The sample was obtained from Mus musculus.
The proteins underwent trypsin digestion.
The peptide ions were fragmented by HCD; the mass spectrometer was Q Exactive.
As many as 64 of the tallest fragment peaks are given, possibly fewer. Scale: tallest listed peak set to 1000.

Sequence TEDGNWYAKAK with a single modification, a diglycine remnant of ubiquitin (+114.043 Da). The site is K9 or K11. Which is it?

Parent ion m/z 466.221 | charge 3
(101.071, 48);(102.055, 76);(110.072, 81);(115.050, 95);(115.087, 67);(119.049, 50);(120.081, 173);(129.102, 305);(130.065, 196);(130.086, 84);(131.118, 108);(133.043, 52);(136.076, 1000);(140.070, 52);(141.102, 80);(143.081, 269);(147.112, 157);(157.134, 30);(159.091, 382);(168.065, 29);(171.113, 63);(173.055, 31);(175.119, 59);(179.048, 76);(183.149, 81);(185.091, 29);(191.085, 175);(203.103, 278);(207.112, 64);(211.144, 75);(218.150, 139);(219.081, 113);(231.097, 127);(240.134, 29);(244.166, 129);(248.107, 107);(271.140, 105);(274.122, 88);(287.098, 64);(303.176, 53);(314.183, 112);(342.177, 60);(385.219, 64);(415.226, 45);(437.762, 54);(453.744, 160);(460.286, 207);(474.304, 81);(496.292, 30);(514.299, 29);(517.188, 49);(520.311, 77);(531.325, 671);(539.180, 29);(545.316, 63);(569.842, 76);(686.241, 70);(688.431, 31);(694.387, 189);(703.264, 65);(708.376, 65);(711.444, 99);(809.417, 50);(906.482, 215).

y1 at 147.112 and y2 at 218.150 will fit K9 but will not fit K11. The answer is K9, corresponding to TEDGNWYAK[GG]AK.

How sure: firm
Explained peaks:
mz,ion
102.055,Imm-E
129.102,y1-H2O
130.086,y1-NH3
136.076,Imm-Y
147.112,y1
159.091,Imm-W
173.055,DG internal
203.103,a2
218.150,y2
231.097,b2
287.098,DGN internal
314.183,AK[GG] internal
385.219,AK[GG]A internal
460.286,y3
514.299,y4-NH3
517.188,b5
531.325,y4
686.241,b6-NH3
694.387,y5
703.264,b6